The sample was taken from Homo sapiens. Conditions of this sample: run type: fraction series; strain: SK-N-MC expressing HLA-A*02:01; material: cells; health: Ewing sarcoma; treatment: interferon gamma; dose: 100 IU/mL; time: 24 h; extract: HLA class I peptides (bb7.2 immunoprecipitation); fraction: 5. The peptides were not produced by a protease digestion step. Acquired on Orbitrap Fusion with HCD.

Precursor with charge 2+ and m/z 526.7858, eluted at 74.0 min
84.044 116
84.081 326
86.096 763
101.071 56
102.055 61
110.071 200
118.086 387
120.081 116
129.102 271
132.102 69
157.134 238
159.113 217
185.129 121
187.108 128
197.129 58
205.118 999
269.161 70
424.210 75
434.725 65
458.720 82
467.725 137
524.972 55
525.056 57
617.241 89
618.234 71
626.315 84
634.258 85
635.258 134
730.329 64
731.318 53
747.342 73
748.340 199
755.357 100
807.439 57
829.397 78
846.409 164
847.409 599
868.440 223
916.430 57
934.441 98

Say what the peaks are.
mz,ion
132.102,y1
269.161,y2
626.315,y5
755.357,y6
868.440,y7
434.725,y7++
185.129,b2
157.134,a2
84.044,imm E-H2O
86.096,imm L/I
102.055,imm E
110.071,imm H

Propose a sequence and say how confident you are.
- AILELDEHL [99%]